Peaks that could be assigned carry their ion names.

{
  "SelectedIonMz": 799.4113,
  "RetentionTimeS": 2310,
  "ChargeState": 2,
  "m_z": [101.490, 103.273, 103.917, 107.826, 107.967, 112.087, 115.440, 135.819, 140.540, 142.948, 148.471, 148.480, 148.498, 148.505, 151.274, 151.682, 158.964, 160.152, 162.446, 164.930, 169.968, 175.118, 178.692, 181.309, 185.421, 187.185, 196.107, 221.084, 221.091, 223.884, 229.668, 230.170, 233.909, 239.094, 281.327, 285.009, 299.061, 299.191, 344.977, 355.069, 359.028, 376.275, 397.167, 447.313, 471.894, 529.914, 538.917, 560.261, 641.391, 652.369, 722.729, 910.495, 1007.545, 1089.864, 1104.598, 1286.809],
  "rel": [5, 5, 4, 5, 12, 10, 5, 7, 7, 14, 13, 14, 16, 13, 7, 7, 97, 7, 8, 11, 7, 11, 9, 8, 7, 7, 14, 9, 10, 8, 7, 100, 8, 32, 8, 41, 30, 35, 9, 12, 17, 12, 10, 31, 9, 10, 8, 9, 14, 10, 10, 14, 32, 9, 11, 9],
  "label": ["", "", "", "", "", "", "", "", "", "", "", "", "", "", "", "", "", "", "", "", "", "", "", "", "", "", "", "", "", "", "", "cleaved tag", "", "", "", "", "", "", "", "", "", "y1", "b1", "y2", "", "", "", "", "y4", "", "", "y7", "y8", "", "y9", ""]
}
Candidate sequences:
1. [+229.1629]-S[+79.9663]PPPGPDGHAK[+229.1629]	fairly high
Modifications: a TMT 6/10/11-plex tag on the N-terminus, phosphorylation on S1 and a TMT 6/10/11-plex tag on K11; Monoisotopic mass: 1596.8067 Da; Explained intensity: 26%; Backbone bonds with an ion: 7 of 10; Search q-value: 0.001; Neutral mass: 1596.808 Da

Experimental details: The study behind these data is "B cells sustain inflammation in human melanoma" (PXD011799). The sample comes from Homo sapiens. Recorded for this sample: material: EBV-immortalized B cells (peripheral blood and tumor-associated); extract: TiO2 phosphopeptide enrichment; fraction: 9. Proteolytic enzyme: trypsin. These are HCD spectra acquired on Orbitrap Fusion Lumos.